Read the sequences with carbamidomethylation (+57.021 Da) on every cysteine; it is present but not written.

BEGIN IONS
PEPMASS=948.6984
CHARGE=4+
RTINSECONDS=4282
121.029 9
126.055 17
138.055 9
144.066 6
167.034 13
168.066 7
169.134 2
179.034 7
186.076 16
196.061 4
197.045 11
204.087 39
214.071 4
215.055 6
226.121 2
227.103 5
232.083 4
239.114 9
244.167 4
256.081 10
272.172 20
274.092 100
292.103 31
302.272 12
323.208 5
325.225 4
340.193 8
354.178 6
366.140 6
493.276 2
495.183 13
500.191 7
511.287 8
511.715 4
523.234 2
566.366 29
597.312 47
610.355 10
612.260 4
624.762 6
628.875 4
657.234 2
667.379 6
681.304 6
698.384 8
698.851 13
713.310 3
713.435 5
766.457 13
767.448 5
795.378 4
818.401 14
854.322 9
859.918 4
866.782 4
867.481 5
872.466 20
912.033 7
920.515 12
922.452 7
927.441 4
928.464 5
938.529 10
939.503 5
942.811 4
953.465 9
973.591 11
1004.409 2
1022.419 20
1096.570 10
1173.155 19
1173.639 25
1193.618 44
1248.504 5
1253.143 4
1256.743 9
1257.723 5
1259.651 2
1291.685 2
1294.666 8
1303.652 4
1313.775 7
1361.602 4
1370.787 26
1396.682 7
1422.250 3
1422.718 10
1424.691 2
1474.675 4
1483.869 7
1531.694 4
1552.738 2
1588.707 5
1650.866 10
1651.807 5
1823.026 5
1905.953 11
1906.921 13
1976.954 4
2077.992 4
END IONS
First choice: THTCPPCPAPELLGGPSVFLFPPKPK with O-linked sugar of composition HexNAc1Hex1NeuAc2 (+947.323 Da) (unlocalised) (confidence 0.90)
Precursor neutral mass: 3790.764 Da
Annotation: 138.055 HexNAc fragment oxonium; 144.066 HexNAc fragment oxonium; 168.066 HexNAc-2H2O oxonium; 186.076 HexNAc-H2O oxonium; 204.087 HexNAc oxonium; 227.103 internal-PE; 239.114 b2; 244.167 y2; 274.092 NeuAc-H2O oxonium; 292.103 NeuAc oxonium; 323.208 internal-PPK; 366.140 HexHexNAc oxonium; 500.191 b4; 511.715 b9^2; 523.234 internal-PPCPA; 566.366 y5; 624.762 b11^2; 628.875 y11^2; 657.234 HexHexNAcNeuAc oxonium; 681.304 b12^2; 713.435 y6; 854.322 b7; 912.033 y17^2; 927.441 b18-H2O^2; 938.529 y18-H2O^2; 973.591 y8; 1004.409 b9-H2O; 1022.419 b9; 1173.155 y22^2; 1248.504 b11; 1253.143 y23^2; 1256.743 y11; 1294.666 y24-H2O^2; 1313.775 y12; 1361.602 b12; 1370.787 y13; 1422.718 Y0^2; 1474.675 b13; 1483.869 y14; 1531.694 b14; 1588.707 b15; 1823.026 y17

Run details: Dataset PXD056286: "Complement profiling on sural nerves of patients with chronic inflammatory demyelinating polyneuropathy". The material is from Homo sapiens. Conditions of this sample: material: sural nerve. Cleavage enzyme: trypsin. The spectra come from Q Exactive HF, and fragmentation was by HCD.